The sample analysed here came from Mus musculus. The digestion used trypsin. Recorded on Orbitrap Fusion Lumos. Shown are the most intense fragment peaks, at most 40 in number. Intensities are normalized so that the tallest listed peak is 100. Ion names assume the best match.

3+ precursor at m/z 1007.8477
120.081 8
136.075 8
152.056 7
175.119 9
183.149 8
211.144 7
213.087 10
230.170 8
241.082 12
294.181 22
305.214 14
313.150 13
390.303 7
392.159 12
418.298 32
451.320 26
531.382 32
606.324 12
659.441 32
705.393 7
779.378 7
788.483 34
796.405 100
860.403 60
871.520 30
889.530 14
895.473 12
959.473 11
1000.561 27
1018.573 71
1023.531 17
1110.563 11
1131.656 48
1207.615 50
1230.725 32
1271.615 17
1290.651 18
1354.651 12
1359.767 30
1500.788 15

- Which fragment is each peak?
  - 175.119: y1+ +R
- 860.403: y7+
- 959.473: y8+ +V
- 1271.615: y12+
- 418.298: b1+ +[TMTpro]-L
- 531.382: b2+ +L
- 659.441: b3+ +Q
- 788.483: b4+ +E
- 889.530: b5+ +T
- 1018.573: b6+ +E
- 1131.656: b7+ +L
- 1230.725: b8+ +V
- 1359.767: b9+ +E
- 796.405: y7-CH4SO+
- 895.473: y8-CH4SO+
- 1023.531: y10-CH4SO+
- 1110.563: y11-CH4SO+
- 1207.615: y12-CH4SO+
- 1354.651: y13-H3PO4+
- 871.520: b5-H2O+
- 1000.561: b6-H2O+
- 390.303: a1+
- 183.149: int(PL-CO)
- 211.144: int(PL)
- 313.150: int(PSGA)
- 392.159: int(PLT[Phospho])
- 305.214: intact tag

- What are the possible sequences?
  [TMTpro]-LLQETELVEPLT[Phospho]PSGAVPNQAQM[Oxidation]R (very likely, 95%)

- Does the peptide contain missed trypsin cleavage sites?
  None present.

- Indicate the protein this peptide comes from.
  Receptor tyrosine-protein kinase erbB-2 (Erbb2, P70424), residues 691 to 714.